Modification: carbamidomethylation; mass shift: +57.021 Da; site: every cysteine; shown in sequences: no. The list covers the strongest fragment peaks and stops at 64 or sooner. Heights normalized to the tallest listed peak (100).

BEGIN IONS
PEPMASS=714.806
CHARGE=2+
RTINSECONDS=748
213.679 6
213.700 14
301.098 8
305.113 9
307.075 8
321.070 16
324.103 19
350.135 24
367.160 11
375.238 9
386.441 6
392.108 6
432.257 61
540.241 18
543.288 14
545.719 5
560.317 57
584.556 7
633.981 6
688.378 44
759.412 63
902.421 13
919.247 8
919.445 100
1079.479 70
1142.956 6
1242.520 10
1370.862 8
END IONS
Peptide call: DAYCCAQQGK(lac)R, 0.90
Calculated monoisotopic mass: 1427.5922 Da | Backbone bonds with an ion: 7 of 10 | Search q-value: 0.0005 | Species: Homo sapiens | Order taken from the database: D1-Y3, K10-R11
Matched peaks: y7 (919.445), y8 (1079.479), y6 (759.412), y3 (432.257), y4 (560.317), y5 (688.378), b3 (350.135), internal-YC (324.103), y8²⁺ (540.241), internal-CC (321.070), y4-NH3 (543.288), y7-NH3 (902.421), y2 (375.238), internal-CCA (392.108)

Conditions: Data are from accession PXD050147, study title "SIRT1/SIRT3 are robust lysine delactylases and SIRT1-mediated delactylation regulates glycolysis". Sample source (organism): Homo sapiens. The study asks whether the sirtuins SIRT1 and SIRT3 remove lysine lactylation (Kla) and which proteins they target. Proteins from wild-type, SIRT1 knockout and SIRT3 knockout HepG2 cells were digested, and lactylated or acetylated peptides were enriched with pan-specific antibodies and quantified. The peptides result from digestion with trypsin. The peptide ions were fragmented by HCD; the mass spectrometer was Q Exactive HF.